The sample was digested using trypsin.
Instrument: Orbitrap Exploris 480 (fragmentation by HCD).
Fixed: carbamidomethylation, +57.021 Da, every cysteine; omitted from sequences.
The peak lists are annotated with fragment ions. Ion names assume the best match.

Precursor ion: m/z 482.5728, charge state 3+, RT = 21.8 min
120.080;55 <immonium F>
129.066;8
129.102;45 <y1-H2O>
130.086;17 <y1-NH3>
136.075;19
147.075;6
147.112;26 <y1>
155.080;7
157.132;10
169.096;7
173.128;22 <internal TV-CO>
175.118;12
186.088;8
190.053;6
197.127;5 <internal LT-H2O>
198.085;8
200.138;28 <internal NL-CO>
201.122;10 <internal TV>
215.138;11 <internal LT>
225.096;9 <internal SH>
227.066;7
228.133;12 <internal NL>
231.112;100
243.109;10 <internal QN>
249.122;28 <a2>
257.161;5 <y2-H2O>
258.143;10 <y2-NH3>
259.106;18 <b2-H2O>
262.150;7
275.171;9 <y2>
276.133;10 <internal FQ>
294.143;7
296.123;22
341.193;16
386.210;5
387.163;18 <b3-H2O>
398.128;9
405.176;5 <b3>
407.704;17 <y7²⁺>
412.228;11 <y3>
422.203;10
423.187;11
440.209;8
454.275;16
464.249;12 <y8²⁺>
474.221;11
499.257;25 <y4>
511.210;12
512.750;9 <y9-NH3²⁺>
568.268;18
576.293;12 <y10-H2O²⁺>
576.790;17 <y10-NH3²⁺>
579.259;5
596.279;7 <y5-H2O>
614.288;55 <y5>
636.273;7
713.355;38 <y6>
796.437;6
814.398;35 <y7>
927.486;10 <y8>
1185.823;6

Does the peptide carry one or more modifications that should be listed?
No, there is none to report.

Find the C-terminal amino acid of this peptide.
Lysine (K).

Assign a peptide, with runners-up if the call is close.
EFQNLTVDSHQK (confidence 0.99)

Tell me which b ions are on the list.
b3.